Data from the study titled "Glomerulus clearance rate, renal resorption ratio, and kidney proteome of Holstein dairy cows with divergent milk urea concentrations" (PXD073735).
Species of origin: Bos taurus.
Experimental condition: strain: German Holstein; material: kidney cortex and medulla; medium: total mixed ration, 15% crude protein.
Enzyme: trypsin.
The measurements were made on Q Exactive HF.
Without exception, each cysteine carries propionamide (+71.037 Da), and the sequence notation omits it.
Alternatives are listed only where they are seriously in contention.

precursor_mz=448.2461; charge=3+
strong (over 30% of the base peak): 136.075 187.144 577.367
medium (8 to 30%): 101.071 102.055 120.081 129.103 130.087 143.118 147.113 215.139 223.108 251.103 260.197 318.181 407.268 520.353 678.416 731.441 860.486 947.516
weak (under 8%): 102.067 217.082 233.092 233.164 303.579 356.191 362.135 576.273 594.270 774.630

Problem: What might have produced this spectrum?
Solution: TLYSEATGLFIK (prob. 0.99)

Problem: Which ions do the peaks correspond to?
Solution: [(147.113, "y1"), (260.197, "y2"), (407.268, "y3"), (520.353, "y4"), (577.367, "y5"), (678.416, "y6"), (215.139, "b2"), (594.270, "b5"), (129.103, "y1-H2O"), (130.087, "y1-NH3"), (731.441, "y7-H2O"), (860.486, "y8-H2O"), (947.516, "y9-H2O"), (576.273, "b5-H2O"), (187.144, "a2"), (217.082, "internal SE"), (223.108, "internal YS-CO"), (233.092, "internal YS-H2O"), (251.103, "internal YS"), (318.181, "internal GLF"), (102.055, "imm. E"), (120.081, "imm. F"), (136.075, "imm. Y")]

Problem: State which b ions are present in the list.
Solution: b2 and b5.

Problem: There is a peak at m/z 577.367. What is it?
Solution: The signal at m/z 577.367 is annotated y5: the last 5 residues (GLFIK), charge 1+.